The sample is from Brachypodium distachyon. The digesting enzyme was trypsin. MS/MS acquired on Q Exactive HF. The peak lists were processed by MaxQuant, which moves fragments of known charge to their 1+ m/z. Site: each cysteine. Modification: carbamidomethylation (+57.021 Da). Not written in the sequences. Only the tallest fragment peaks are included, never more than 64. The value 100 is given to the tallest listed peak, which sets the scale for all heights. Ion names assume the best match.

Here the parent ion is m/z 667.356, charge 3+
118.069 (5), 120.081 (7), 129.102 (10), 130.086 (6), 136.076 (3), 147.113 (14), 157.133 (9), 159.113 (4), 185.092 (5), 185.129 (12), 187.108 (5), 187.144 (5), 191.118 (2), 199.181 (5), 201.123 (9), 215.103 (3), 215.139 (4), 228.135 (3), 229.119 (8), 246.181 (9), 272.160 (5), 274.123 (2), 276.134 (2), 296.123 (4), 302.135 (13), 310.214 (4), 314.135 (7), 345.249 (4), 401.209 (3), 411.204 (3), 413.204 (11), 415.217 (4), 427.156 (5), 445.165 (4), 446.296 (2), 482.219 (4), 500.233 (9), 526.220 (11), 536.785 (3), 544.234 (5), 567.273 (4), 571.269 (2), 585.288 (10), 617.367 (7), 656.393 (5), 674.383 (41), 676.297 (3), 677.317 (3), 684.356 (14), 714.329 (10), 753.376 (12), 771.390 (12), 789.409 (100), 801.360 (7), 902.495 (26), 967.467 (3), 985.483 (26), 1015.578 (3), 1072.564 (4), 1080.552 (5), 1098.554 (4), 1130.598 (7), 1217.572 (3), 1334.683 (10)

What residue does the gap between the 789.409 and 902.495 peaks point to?
The step is 113.086; leucine or isoleucine (L/I) has residue mass 113.084 and matches it.

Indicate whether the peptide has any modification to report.
No modification to report.

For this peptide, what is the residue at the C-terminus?
Lysine (K).

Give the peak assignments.
147.113 (y1 +K), 246.181 (y2 +V), 345.249 (y3 +V), 446.296 (y4 +T), 617.367 (y6 +GN), 674.383 (y7 +G), 789.409 (y8 +D), 902.495 (y9 +I), 1015.578 (y10 +L), 1130.598 (y11 +D), 185.129 (b2 +LA), 272.160 (b3 +S), 585.288 (b6 +PSE), 684.356 (b7 +V), 771.390 (b8 +S), 985.483 (b10 +VD), 129.102 (y1-H2O), 130.086 (y1-NH3), 215.139 (y4-NH3++), 567.273 (b6-H2O), 753.376 (b8-H2O), 967.467 (b10-H2O), 1080.552 (b11-H2O), 157.133 (a2), 159.113 (int VS-CO), 185.092 (int SP), 187.108 (int VS), 201.123 (int TV), 215.103 (int VD), 229.119 (int EV), 296.123 (int PSE-H2O), 302.135 (int SVD), 314.135 (int PSE), 413.204 (int PSEV), 415.217 (int EVSV), 500.233 (int PSEVS)

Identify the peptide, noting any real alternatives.
LASPSEVSVDLIDGGNTVVK [secure, 99%]

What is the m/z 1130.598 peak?
m/z 1130.598 is assigned as y11, that is, the last 11 residues (DLIDGGNTVVK), charge 1+.